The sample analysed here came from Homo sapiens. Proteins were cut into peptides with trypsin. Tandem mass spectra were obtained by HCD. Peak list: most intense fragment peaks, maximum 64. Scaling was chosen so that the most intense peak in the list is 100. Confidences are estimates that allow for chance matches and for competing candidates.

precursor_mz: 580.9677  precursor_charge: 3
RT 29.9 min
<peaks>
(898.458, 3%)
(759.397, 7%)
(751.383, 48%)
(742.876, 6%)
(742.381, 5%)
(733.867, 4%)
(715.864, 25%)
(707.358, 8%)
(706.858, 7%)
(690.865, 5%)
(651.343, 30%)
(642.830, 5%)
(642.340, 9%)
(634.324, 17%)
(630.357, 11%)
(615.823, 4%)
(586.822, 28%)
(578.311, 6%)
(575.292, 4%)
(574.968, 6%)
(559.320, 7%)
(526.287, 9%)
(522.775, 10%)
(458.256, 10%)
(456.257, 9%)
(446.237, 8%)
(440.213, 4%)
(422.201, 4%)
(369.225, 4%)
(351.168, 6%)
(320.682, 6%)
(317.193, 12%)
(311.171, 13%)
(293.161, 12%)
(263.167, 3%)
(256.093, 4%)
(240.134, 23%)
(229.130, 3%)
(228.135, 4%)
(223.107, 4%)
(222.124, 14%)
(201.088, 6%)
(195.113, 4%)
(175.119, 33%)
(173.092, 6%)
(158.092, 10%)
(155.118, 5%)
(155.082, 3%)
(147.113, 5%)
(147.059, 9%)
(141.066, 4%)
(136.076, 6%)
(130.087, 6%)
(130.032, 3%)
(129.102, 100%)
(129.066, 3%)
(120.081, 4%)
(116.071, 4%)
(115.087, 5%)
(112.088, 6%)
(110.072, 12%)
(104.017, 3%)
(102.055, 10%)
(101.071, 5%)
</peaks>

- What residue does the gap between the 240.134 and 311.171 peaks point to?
  With a residue mass of 71.037, alanine (A) matches the gap of 71.037.

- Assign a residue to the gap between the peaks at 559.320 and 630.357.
  The gap is 71.037, which matches alanine (A), residue mass 71.037.

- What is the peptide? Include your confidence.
  [Gln->pyro-Glu]-QKAEEKEREALEAAR, 0.99

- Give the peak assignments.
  {"imm Q": 101.071, "imm E": 102.055, "imm R-NH3": 112.088, "y1-NH3": 158.092, "AE-CO internal": 173.092, "y1": 175.119, "AE internal": 201.088, "b2-H2O": 222.124, "b2-NH3": 223.107, "y2-NH3": 229.130, "b2": 240.134, "b3-H2O": 293.161, "b3": 311.171, "y3": 317.193, "b4-H2O": 422.201, "b4": 440.213, "y4": 446.237, "y8^2": 458.256, "y9^2": 522.775, "y5": 559.320, "parent-H2O^3": 574.968, "parent-NH3^3": 575.292, "y10-NH3^2": 578.311, "y10^2": 586.822, "y6": 630.357, "y11-H2O^2": 642.340, "y11-NH3^2": 642.830, "y11^2": 651.343, "y12-H2O^2": 706.858, "y12-NH3^2": 707.358, "y12^2": 715.864, "y13-NH3^2": 742.876, "y13^2": 751.383, "y7": 759.397}

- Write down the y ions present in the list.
  y1, y3, y4, y5, y6, y7, y8, y9, y10, y11, y12 and y13.

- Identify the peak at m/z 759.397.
  The m/z 759.397 peak is y7, meaning the last 7 residues (EALEAAR), charge 1+.

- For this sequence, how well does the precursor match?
  Compared with the calculated m/z (580.9674), the error amounts to +0.6 ppm.